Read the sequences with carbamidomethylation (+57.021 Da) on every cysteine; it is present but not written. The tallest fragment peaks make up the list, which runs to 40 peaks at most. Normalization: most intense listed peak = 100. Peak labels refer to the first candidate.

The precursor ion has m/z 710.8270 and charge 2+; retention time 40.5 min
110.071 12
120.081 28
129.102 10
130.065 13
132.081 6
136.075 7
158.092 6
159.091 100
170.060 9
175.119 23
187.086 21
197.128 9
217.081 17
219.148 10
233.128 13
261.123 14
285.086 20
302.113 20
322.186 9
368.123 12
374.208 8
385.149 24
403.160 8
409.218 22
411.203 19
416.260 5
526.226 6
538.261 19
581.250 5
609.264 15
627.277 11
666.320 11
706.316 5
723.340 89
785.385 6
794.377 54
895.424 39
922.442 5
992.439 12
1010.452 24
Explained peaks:
y1+ +R	175.119
y2+ +F	322.186
y3+ +S	409.218
y4+ +E	538.261
y5+ +Q	666.320
y6+ +G	723.340
y7+ +A	794.377
y8+ +T	895.424
y9+ +D	1010.452
b3+ +(-17.03)-QIW	411.203
b4+ +D	526.226
b5+ +T	627.277
y1-NH3+	158.092
y6-NH3+	706.316
y9-H2O+	992.439
b5-H2O+	609.264
a2+	197.128
DT internal	217.081
WD internal	302.113
WDT-H2O internal	385.149
WDT internal	403.160
imm. F	120.081
imm. W	159.091
Match: (-17.03)-QIWDTAGQESFR [0.99]
PTMs: cyclisation to pyroglutamate on the N-terminus; Calculated monoisotopic mass: 1419.6419 Da; Precursor error: -1.7 ppm; Backbone bonds with an ion: 9 of 11; Precursor neutral mass: 1419.639 Da

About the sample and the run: The sample is from Homo sapiens. Conditions of this sample: run type: fraction series; strain: MHCC97H; material: cells; health: hepatocellular carcinoma; method: Q Exactive, data-dependent LC-MS/MS. How were the ions fragmented? By HCD.